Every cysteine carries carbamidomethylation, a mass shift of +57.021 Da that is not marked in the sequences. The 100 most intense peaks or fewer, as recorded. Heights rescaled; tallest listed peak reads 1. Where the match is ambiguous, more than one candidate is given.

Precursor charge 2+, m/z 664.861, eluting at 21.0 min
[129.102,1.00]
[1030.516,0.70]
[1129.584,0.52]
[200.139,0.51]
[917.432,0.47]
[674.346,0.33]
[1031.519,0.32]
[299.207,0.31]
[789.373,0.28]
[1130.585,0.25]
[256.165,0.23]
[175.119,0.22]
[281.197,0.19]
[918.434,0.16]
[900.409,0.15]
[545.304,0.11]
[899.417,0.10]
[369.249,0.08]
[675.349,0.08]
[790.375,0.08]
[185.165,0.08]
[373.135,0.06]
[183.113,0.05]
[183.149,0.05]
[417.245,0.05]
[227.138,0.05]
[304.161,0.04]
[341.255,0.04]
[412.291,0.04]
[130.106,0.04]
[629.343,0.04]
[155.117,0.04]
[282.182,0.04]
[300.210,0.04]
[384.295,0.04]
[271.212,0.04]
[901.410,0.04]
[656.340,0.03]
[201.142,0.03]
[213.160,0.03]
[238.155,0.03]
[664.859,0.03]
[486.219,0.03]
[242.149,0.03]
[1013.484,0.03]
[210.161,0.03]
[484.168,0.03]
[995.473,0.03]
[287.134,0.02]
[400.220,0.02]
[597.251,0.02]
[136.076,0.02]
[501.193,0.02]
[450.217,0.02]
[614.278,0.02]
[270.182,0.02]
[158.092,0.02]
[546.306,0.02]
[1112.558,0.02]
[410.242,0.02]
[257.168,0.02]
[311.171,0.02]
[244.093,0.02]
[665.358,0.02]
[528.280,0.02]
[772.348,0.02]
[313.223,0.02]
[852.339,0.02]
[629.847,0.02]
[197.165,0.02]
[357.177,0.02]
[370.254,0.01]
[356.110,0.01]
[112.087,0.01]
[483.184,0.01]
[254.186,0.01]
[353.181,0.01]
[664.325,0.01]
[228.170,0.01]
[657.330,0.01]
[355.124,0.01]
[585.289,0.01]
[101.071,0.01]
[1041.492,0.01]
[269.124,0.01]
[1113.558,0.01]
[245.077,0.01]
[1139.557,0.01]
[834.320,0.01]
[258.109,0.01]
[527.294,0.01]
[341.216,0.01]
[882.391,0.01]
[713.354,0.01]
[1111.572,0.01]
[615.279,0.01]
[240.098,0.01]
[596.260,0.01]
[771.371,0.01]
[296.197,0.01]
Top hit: AKVIQDEQLER (prob. 99%)
Modifications: none | Explained intensity: 74% | Bond coverage: 10 of 10 | Measured neutral mass: 1327.707 Da
Explained peaks: 101.071 [Q immonium], 112.087 [R-NH3 immonium], 158.092 [y1-NH3], 175.119 [y1], 183.113 [b2-NH3], 185.165 [internal VI-CO], 200.139 [b2], 201.142 [b2 M+1], 213.160 [internal VI], 228.170 [internal KV], 240.098 [internal EQ-H2O], 242.149 [internal IQ], 244.093 [internal QD], 245.077 [internal DE], 258.109 [internal EQ], 271.212 [a3], 281.197 [b3-H2O], 282.182 [b3-NH3], 287.134 [y2-NH3], 299.207 [b3], 300.210 [b3 M+1], 304.161 [y2], 341.216 [internal VIQ], 341.255 [internal KVI], 355.124 [internal QDE-H2O], 357.177 [internal IQD], 373.135 [internal QDE], 384.295 [a4], 400.220 [y3-NH3], 412.291 [b4], 417.245 [y3], 450.217 [y7-H2O++], 486.219 [internal IQDE], 501.193 [internal QDEQ], 527.294 [y4-H2O], 528.280 [y4-NH3], 545.304 [y4], 546.306 [y4 M+1], 629.343 [y10++], 629.847 [y10++ M+1], 664.859 [p++], 665.358 [p++ M+1], 674.346 [y5], 675.349 [y5 M+1], 772.348 [y6-NH3], 789.373 [y6], 790.375 [y6 M+1], 899.417 [y7-H2O], 900.409 [y7-NH3], 901.410 [y7-NH3 M+1], 917.432 [y7], 918.434 [y7 M+1], 1013.484 [y8-NH3], 1030.516 [y8], 1031.519 [y8 M+1], 1111.572 [y9-H2O], 1112.558 [y9-NH3], 1113.558 [y9-NH3 M+1], 1129.584 [y9], 1130.585 [y9 M+1]

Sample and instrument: Sample conditions: run type: standard. Which fragmentation method? HCD. Origin: chemical peptide synthesis.